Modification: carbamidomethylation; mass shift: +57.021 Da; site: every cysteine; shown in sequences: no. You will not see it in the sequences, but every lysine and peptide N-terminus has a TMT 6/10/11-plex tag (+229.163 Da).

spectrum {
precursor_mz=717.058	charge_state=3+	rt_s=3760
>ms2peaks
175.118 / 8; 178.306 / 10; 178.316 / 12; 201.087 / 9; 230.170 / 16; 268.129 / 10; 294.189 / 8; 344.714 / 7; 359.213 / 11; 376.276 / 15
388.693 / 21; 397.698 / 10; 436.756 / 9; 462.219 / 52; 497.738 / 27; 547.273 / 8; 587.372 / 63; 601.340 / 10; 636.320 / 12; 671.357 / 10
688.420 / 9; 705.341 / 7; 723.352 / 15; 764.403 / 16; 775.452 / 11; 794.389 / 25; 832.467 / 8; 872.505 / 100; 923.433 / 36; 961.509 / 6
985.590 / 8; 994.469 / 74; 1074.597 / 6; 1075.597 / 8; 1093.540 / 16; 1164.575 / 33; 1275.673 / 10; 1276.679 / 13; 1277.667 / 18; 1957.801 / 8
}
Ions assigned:
376.28 y1 +K
587.37 y3 +PN
294.19 y3++
688.42 y4 +T
344.71 y4++
775.45 y5 +S
872.51 y6 +P
436.76 y6++
985.59 y7 +L
636.32 b4
723.35 b5 +S
794.39 b6 +A
923.43 b7 +E
994.47 b8 +A
1093.54 b9 +V
1164.58 b10 +A
1277.67 b11 +L
705.34 b5-H2O
201.09 AE internal
230.17 cleaved tag
Top hit: GEGYSAEAVALPSTPNK
Confidence in the match: 99%
PTMs: only the fixed ones
Molecular formula: C89[13C]8H155N21[15N]2O31
Intensity explained: 65%
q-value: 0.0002
Order not shown by the fragments: G1-Y4, P15-N16

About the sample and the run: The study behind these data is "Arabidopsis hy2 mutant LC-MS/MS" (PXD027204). This one is from Arabidopsis thaliana. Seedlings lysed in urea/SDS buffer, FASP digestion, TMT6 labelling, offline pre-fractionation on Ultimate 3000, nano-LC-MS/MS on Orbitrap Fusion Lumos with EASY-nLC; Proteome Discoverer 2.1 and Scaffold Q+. Sample details: strain: Col-4; material: seedlings; genotype: wild type; medium: half-strength Murashige and Skoog, 1% sucrose, agar; fraction: 5. Protein digestion was performed with trypsin. Spectra from Orbitrap Fusion Lumos, fragmentation method HCD.